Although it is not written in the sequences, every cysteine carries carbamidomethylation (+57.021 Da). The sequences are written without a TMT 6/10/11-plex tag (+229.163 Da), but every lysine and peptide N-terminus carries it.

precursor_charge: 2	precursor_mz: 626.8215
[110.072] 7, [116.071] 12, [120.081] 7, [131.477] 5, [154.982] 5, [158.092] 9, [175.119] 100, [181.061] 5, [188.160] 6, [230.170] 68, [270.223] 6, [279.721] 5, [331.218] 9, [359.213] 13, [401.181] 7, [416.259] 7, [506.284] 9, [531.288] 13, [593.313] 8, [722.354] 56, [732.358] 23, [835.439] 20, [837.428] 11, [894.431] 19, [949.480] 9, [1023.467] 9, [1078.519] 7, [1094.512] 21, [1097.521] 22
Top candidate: EFSELNER
Estimated confidence: very high, 99%
Intensity explained: 71% | Backbone bonds with an ion: 7 of 7 | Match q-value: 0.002 | Observed mass: 1251.628 Da | Cleavage: one end was not made by the enzyme
Ions assigned:
- 175.119: y1
- 531.288: y4
- 894.431: y7
- 359.213: b1
- 506.284: b2
- 593.313: b3
- 722.354: b4
- 835.439: b5
- 949.480: b6
- 1078.519: b7
- 158.092: y1-NH3
- 401.181: y3-NH3
- 331.218: a1
- 120.081: imm. F
- 230.170: tag ion

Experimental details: The origin of the sample is Homo sapiens. Sample details: material: lysate mix of HEK293, K-562, HepG2 cells and placenta; method: kinobeads pull-down, TMT labelled. Enzymatic digestion was performed using trypsin.